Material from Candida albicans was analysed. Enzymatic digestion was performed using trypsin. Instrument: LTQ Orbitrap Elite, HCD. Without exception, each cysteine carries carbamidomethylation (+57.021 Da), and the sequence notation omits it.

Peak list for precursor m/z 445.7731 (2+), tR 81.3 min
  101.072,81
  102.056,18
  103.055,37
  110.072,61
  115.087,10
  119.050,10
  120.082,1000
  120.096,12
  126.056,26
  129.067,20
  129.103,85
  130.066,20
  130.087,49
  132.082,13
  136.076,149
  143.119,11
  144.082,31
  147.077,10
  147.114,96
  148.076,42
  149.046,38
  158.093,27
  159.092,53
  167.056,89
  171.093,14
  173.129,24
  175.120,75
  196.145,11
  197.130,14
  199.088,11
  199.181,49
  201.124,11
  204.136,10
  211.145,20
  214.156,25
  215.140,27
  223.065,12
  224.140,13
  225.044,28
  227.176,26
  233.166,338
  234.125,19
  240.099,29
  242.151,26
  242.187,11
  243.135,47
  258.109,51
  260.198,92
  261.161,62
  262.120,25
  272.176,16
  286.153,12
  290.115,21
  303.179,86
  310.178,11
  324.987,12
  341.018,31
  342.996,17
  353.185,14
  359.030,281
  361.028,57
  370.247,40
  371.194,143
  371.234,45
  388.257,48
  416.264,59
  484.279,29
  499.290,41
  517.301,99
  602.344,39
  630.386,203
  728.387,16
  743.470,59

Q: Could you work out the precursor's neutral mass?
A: 889.532 Da, the result of (m/z minus 1.00728) times 2.

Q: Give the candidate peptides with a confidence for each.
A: FLIEQLK
Confidence in the match: very high

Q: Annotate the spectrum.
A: immonium Q = 101.072 | immonium E = 102.056 | immonium F = 120.082 | y1-18 = 129.103 | y1-17 = 130.087 | y1 = 147.114 | int LI-28 = 199.181 | int QL-28 = 214.156 | int IE-28 = 215.140 | int LI = 227.176 | a2 = 233.166 | int EQ-18 = 240.099 | int QL = 242.151 | y2-18 = 242.187 | int IE = 243.135 | int EQ = 258.109 | y2 = 260.198 | b2 = 261.161 | int IEQ-18 = 353.185 | y3-18 = 370.247 | int IEQ = 371.194 | y3-17 = 371.234 | y3 = 388.257 | int LIEQ = 484.279 | y4-18 = 499.290 | y4 = 517.301 | y5 = 630.386 | y6 = 743.470